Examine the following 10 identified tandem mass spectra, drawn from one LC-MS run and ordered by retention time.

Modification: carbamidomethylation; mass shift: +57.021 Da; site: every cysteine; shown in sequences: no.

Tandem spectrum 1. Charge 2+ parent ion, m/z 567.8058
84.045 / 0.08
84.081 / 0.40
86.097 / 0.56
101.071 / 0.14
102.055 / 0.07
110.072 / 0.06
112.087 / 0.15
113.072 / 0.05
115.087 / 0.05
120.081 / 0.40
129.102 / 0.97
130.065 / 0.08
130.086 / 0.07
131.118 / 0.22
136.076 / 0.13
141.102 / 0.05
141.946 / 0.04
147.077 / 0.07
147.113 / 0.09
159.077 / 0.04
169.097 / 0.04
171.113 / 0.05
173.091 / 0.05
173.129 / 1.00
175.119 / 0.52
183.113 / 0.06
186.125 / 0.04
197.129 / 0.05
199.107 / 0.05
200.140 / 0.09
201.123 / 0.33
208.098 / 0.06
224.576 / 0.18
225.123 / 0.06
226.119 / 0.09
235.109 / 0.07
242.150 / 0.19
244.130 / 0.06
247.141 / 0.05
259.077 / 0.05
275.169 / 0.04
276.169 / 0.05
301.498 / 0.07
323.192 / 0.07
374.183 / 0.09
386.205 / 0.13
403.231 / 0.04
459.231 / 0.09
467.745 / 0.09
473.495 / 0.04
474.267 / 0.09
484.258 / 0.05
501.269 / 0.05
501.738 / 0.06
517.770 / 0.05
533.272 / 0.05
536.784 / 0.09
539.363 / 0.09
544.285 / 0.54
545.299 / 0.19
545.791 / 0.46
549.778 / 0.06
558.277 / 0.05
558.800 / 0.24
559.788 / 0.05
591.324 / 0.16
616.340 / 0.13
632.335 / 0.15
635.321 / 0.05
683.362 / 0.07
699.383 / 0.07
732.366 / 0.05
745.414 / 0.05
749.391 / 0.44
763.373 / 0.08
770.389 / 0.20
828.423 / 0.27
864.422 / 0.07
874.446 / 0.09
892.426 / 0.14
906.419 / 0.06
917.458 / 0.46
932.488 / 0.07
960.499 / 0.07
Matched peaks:
- y1 +R, 175.119
- y2 +T, 276.169
- y6, 544.285
- y9^2+ +FSR, 467.745
- b2 +TV, 201.123
- b5 +FSR, 591.324
- b7 +PG, 745.414
- b10 +GGT, 960.499
- y7-17, 683.362
- y8-17, 770.389
- y9-17, 917.458
- y9-17^2+, 459.231
- b2-18, 183.113
- a2, 173.129
- prec-18^2+, 558.800
- R-17 immonium, 112.087
- F immonium, 120.081
Rank 1: TVFSRPGGGTR
Assignment confidence: 98%
Next best: n/a
Mass error: +2.5 ppm
Residues whose order the peaks leave open: T1-V2, F3-R5, P6-G7
Likely interfering peptide: LQEM(ox)AAAVER (2+), giving b2 242.150, y3 403.231, y4 474.267, y6 616.340, y7 763.373, y8 892.426

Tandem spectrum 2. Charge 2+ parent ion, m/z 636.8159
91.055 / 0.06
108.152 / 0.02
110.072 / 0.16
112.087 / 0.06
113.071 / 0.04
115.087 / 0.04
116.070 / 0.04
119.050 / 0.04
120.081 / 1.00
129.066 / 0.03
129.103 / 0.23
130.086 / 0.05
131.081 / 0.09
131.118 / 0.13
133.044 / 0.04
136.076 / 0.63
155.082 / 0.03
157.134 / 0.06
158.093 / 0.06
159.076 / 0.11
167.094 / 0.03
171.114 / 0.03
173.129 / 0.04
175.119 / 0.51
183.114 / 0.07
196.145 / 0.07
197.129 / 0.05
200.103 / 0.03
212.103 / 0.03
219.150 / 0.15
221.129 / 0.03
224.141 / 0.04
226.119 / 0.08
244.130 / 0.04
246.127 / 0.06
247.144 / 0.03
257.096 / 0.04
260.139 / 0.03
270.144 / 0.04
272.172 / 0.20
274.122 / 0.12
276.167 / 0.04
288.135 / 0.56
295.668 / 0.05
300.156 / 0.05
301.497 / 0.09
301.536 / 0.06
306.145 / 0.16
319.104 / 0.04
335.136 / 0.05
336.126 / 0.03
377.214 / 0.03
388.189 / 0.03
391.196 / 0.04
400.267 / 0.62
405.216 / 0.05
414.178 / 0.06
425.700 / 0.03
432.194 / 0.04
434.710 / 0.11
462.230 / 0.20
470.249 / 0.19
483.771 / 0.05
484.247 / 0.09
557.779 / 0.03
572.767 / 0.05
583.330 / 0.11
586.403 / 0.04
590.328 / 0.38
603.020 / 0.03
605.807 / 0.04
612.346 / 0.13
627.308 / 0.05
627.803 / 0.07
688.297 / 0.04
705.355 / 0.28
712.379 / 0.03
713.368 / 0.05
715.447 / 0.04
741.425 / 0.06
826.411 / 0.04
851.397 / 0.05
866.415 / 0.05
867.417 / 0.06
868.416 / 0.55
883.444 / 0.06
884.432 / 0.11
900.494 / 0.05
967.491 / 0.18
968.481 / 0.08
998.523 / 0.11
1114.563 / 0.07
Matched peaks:
- y1 +R, 175.119
- y3 +TD, 391.196
- y4 +A, 462.230
- y5 +K, 590.328
- y5^2+, 295.668
- y6 +D, 705.355
- y7 +Y, 868.416
- y7^2+, 434.710
- y8 +V, 967.491
- y8^2+, 484.247
- y9 +F, 1114.563
- y9^2+, 557.779
- b2 +GT, 159.076
- b3 +F, 306.145
- b4 +V, 405.216
- y1-17, 158.093
- y7-17, 851.397
- y7-18^2+, 425.700
- b3-18, 288.135
- a2, 131.081
- prec-18^2+, 627.803
- int FV-28, 219.150
- int DK, 244.130
- int FV, 247.144
- R-17 immonium, 112.087
- F immonium, 120.081
- Y immonium, 136.076
Rank 1: GTFVYDKATDR
Assignment confidence: 99%
Next best: n/a
Mass error: +2.1 ppm
Residues whose order the peaks leave open: G1-T2, T9-D10

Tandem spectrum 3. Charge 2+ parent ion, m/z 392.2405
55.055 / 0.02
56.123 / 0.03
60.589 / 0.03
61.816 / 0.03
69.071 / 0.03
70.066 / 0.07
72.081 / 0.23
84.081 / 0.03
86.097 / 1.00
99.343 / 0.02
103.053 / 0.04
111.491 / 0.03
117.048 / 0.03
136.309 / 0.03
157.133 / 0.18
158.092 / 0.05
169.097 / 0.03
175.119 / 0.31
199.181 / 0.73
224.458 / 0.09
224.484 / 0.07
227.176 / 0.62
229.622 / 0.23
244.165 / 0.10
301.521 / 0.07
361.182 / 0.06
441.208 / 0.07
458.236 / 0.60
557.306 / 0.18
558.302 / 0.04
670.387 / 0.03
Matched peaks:
- y1 +R, 175.119
- y3 +AD, 361.182
- y4 +P, 458.236
- y4^2+, 229.622
- y5 +V, 557.306
- y6 +L, 670.387
- b2 +IL, 227.176
- y1-17, 158.092
- y4-17, 441.208
- a2, 199.181
- int PA, 169.097
- P immonium, 70.066
- V immonium, 72.081
- L/I immonium, 86.097
Rank 1: ILVPADR
Assignment confidence: 98%
Next best: n/a
Mass error: +1.8 ppm
Residues whose order the peaks leave open: A5-D6

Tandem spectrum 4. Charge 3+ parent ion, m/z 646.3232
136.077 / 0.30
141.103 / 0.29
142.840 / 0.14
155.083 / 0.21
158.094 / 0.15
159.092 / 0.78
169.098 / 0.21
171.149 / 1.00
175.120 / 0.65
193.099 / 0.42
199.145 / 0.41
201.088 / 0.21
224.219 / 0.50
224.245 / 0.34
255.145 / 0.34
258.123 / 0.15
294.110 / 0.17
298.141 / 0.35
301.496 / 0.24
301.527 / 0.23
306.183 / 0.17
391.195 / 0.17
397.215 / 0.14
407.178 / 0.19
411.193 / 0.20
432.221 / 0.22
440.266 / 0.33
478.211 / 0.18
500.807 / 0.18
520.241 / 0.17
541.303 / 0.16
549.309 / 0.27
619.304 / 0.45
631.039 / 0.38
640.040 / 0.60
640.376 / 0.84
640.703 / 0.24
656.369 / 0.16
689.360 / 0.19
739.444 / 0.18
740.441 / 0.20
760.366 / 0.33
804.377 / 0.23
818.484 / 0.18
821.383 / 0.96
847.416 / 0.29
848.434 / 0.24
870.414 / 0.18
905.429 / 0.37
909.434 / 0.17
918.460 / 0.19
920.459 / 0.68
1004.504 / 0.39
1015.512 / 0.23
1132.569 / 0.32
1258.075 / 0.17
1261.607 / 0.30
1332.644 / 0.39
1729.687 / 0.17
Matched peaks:
- y1 +R, 175.120
- y4 +GAE, 432.221
- y6 +EK, 689.360
- y7 +D, 804.377
- y8 +T, 905.429
- y9 +V, 1004.504
- y10 +Q, 1132.569
- y11 +E, 1261.607
- y12 +A, 1332.644
- b2 +VV, 199.145
- y1-17, 158.094
- a2, 171.149
- int GYWA, 478.211
- Y immonium, 136.077
- W immonium, 159.092
Rank 1: VVGYWAEQVTDEKGAER
Assignment confidence: 99%
Next best: n/a
Mass error: +7.8 ppm
Residues whose order the peaks leave open: G3-W5, E12-K13, G14-E16

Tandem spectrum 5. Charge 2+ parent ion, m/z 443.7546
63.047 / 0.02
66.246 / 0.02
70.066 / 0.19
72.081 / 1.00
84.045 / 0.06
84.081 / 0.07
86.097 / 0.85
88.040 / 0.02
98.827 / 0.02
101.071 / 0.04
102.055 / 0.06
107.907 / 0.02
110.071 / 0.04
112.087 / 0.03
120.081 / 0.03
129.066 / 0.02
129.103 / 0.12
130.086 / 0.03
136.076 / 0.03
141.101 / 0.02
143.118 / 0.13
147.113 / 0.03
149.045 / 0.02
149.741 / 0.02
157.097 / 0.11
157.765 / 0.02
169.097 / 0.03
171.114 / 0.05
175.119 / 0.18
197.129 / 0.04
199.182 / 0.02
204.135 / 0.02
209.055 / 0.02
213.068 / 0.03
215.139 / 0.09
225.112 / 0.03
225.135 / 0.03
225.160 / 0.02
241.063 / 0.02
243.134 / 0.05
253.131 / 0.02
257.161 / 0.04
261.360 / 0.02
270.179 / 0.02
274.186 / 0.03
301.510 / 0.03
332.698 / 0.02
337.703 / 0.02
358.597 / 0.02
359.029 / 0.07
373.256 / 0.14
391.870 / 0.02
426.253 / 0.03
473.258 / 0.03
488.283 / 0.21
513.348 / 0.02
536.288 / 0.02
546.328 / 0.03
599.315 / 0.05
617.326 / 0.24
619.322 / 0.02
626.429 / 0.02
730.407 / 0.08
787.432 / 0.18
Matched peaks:
- y1 +R, 175.119
- y2 +V, 274.186
- y3 +V, 373.256
- y4 +D, 488.283
- y5 +E, 617.326
- y6 +L, 730.407
- y7 +G, 787.432
- b2 +VG, 157.097
- b3 +L, 270.179
- y2-17, 257.161
- y5-18, 599.315
- a2, 129.103
- int GL-28, 143.118
- int GL, 171.114
- int LE-28, 215.139
- int LE, 243.134
- V immonium, 72.081
- E-18 immonium, 84.045
- L/I immonium, 86.097
- D immonium, 88.040
- E immonium, 102.055
- R-17 immonium, 112.087
Rank 1: VGLEDVVR
Assignment confidence: 99%
Next best: n/a
Mass error: +3.0 ppm
Residues whose order the peaks leave open: none

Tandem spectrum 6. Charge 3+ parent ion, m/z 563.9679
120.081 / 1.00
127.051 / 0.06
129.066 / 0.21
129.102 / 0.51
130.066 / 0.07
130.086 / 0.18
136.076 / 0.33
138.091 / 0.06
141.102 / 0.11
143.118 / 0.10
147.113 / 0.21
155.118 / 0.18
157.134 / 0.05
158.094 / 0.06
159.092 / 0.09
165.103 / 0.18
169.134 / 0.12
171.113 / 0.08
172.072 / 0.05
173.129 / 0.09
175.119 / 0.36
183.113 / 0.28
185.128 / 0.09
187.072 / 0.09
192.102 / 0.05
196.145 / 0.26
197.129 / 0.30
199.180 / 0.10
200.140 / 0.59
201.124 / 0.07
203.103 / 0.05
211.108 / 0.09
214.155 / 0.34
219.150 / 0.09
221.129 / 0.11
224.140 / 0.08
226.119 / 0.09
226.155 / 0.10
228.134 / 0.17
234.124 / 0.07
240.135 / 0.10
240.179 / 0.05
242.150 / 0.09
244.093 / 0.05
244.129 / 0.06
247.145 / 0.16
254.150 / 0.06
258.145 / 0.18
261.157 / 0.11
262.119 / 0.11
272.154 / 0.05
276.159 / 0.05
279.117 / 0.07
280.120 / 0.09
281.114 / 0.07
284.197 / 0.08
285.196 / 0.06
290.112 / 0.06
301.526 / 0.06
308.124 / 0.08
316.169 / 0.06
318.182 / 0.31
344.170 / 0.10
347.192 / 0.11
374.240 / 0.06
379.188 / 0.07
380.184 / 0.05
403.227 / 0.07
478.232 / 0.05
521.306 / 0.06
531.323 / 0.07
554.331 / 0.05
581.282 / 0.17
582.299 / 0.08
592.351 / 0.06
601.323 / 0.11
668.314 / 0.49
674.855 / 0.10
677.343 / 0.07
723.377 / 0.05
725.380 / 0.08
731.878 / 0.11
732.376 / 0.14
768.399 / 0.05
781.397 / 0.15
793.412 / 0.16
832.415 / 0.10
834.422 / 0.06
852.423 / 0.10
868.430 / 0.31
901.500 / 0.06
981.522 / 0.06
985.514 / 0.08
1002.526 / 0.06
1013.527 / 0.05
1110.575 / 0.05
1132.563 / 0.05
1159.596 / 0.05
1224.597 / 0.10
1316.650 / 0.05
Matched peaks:
- y1 +K, 147.113
- y2 +E, 276.159
- y3 +A, 347.192
- y4 +M, 478.232
- y8, 832.415
- y11^2+ +NVR, 601.323
- y12^2+ +F, 674.855
- y13^2+ +N, 731.878
- b2 +NL, 228.134
- y1-18, 129.102
- y1-17, 130.086
- y2-18, 258.145
- y2-17^2+, 130.066
- b2-17, 211.108
- a2, 200.140
- int LMA, 316.169
- F immonium, 120.081
- y13^2+ isotope, 732.376
Rank 1: NLNFNVRPGSLMAEK
Assignment confidence: 90%
Next best: n/a
Mass error: +8.9 ppm
Residues whose order the peaks leave open: N1-L2, N5-R7, P8-L11

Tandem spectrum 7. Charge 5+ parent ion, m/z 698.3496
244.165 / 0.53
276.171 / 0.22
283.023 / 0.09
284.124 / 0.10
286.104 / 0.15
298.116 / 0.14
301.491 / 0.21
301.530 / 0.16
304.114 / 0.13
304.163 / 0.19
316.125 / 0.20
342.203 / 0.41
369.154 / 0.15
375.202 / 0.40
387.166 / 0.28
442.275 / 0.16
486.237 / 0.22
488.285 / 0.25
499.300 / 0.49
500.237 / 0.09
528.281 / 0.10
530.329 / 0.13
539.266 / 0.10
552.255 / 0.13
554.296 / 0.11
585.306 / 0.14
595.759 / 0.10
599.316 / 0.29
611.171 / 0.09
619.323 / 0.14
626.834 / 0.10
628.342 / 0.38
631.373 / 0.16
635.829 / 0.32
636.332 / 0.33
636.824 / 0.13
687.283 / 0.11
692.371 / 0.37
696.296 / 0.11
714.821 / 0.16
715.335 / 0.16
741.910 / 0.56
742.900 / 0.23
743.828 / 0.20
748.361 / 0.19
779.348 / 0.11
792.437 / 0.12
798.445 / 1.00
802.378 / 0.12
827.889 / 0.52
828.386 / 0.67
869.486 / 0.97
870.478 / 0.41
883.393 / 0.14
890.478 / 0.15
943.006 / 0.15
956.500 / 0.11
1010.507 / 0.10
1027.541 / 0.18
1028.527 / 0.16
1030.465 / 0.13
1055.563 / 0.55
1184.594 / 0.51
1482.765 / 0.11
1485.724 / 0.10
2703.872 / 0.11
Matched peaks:
- y2 +PK, 244.165
- y5 +GTK, 530.329
- y6 +T, 631.373
- y8 +CV, 890.478
- y9 +H, 1027.541
- y11^2+ +AA, 585.306
- y12^2+ +T, 635.829
- y13^2+ +L, 692.371
- y14^2+ +V, 741.910
- y18^2+, 943.006
- b4, 316.125
- b9, 883.393
- b10 +F, 1030.465
- b11^2+ +C, 595.759
- b14^2+ +GGS, 696.296
- b16^2+ +LV, 802.378
- y9-17, 1010.507
- y12-18^2+, 626.834
- b4-18, 298.116
- b14-18^2+, 687.283
- b15-18^2+, 743.828
- int PAD, 284.124
- int SDT-18, 286.104
- int SDT, 304.114
- y12^2+ isotope, 636.332
Rank 1: GSGNPADRQFCGGSLVSDTVVLTAAHCVTGTKPK
Assignment confidence: 90%
Next best: n/a
Mass error: +3.8 ppm
Residues whose order the peaks leave open: G1-N4, P5-Q9, G12-S14, L15-V16, S17-V20, C27-V28, G30-K32, P33-K34
Likely interfering peptide: LVEWAVAEGGPIR (2+), giving b3 342.203, y4 442.275, y5 499.300, b4 528.281, b5 599.316, y6 628.342, y8 798.445, y9 869.486, y10 1055.563

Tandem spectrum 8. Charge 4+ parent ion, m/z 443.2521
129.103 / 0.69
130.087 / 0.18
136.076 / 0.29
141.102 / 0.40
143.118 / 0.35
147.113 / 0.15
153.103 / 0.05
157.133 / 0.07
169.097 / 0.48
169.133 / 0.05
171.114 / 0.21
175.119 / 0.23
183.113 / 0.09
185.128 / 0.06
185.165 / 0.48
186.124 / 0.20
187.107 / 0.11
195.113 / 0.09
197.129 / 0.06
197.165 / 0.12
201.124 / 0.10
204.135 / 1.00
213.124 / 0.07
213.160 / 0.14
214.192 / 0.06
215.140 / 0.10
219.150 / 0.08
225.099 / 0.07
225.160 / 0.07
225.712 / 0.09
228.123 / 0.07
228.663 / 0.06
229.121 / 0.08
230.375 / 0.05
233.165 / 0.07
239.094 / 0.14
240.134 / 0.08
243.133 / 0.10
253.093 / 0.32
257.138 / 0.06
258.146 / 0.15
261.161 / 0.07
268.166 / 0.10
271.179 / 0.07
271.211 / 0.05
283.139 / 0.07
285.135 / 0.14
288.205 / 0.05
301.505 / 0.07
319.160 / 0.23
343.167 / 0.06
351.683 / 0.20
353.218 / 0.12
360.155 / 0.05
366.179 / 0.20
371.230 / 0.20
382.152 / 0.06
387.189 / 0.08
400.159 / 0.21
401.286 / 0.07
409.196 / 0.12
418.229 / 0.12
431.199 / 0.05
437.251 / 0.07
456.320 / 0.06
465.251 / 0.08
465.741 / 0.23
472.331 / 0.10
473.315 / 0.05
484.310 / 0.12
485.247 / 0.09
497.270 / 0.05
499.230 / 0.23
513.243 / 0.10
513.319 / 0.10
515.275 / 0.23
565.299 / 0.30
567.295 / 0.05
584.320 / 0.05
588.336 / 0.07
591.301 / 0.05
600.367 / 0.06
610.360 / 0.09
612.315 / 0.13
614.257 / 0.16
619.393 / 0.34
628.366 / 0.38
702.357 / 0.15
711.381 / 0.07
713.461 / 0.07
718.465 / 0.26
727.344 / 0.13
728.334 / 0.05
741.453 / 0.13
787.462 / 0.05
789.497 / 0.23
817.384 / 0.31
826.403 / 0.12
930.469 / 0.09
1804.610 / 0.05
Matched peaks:
- y1 +K, 147.113
- y2 +G, 204.135
- y3 +D, 319.160
- y4 +V, 418.229
- y5 +F, 565.299
- y6 +H, 702.357
- y6^2+, 351.683
- y7 +D, 817.384
- y7^2+, 409.196
- y8 +I, 930.469
- y8^2+, 465.741
- y9^2+ +V, 515.275
- b3 +KIE, 371.230
- b4 +I, 484.310
- b6 +SG, 628.366
- b7 +I, 741.453
- y1-18, 129.103
- y1-17, 130.087
- y2-18, 186.124
- y2-17, 187.107
- y6-17^2+, 343.167
- b2-17, 225.160
- b3-18, 353.218
- b6-18, 610.360
- a2, 214.192
- a4, 456.320
- a7, 713.461
- int ISG-18, 240.134
- int ISG, 258.146
- int IDH, 366.179
- int EISG, 387.189
- int DHFV, 499.230
- int IDHF, 513.243
Rank 1: KIEISGIVIDHFVDGK
Assignment confidence: 99%
Next best: n/a
Mass error: +3.9 ppm
Residues whose order the peaks leave open: K1-E3, S5-G6

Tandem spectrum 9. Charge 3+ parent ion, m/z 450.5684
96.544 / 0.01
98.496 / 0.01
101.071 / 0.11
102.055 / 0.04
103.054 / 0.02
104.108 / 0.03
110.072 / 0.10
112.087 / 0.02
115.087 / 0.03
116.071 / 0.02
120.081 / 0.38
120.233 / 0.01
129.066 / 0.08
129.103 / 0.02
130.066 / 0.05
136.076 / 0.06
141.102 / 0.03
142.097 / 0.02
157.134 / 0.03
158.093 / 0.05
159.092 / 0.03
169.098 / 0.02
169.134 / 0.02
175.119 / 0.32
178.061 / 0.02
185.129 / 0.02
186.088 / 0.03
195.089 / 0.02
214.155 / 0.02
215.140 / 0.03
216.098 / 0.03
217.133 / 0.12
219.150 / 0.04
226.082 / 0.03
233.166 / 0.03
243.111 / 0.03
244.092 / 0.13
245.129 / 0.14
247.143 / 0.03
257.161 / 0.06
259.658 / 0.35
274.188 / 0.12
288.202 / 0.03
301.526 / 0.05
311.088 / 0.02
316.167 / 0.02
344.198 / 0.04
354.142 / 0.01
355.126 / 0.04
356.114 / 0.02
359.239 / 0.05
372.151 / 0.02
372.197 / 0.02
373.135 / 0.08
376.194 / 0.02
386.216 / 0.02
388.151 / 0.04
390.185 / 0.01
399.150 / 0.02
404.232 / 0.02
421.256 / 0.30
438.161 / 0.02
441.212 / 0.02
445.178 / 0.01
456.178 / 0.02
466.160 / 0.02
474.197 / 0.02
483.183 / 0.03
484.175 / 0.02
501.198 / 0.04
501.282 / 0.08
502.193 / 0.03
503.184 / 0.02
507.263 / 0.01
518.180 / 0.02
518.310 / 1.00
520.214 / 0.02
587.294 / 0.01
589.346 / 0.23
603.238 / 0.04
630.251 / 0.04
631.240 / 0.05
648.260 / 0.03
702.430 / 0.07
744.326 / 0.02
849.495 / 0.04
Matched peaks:
- y1 +R, 175.119
- y2 +V, 274.188
- y3 +F, 421.256
- y4 +P, 518.310
- y4^2+, 259.658
- y5 +A, 589.346
- y6 +L, 702.430
- y7 +F, 849.495
- b2 +GA, 129.066
- b3 +N, 243.111
- b4 +E, 372.151
- b5 +E, 501.198
- b6 +F, 648.260
- y1-17, 158.093
- y2-17, 257.161
- y3-17, 404.232
- y4-17, 501.282
- b3-17, 226.082
- b4-18, 354.142
- b4-17, 355.126
- b5-18, 483.183
- b6-18, 630.251
- b6-17, 631.240
- b7-17, 744.326
- a2, 101.071
- int AP-28, 141.102
- int LA-28, 157.134
- int AP, 169.098
- int LA, 185.129
- int AN, 186.088
- int NE-28, 216.098
- int PF-28, 217.133
- int FV-28, 219.150
- int NE, 244.092
- int PF, 245.129
- int FV, 247.143
- int APF, 316.167
- int PFV, 344.198
- int NEE, 373.135
- E immonium, 102.055
- R-17 immonium, 112.087
- F immonium, 120.081
Rank 1: GANEEFLAPFVR
Assignment confidence: 99%
Next best: n/a
Mass error: +4.3 ppm
Residues whose order the peaks leave open: G1-A2

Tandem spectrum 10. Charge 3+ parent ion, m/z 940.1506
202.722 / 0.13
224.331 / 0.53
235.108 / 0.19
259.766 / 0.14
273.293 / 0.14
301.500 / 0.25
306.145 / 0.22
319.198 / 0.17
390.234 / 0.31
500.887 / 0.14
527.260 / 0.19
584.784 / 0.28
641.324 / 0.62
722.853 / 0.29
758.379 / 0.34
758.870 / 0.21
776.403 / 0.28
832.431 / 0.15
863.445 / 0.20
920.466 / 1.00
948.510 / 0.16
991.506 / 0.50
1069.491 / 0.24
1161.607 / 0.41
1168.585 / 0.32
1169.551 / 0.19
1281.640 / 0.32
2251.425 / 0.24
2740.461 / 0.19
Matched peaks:
- y3 +TAK, 319.198
- y4 +A, 390.234
- y9, 863.445
- y10 +G, 920.466
- y11 +A, 991.506
- y13 +GL, 1161.607
- b6, 527.260
- b12, 1069.491
- b14 +VI, 1281.640
- int YA, 235.108
- int YAA, 306.145
Rank 1: AAAQGQLDAGADVIYAAAGLAGSGSIEATAK
Assignment confidence: 90%
Next best: n/a
Mass error: +5.5 ppm
Residues whose order the peaks leave open: A1-Q6, L7-D12, V13-I14, Y15-A18, G19-L20, S23-E27, T29-K31

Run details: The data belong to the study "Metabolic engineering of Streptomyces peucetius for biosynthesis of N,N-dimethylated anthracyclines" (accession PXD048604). The specimen is from Streptomyces peucetius subsp. caesius. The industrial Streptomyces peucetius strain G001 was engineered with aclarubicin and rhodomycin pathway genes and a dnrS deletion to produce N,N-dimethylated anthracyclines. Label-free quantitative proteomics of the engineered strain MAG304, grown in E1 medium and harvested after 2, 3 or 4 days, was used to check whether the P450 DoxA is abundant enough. The digest was prepared with trypsin. Spectra were acquired by HCD fragmentation; the instrument was Q Exactive HF.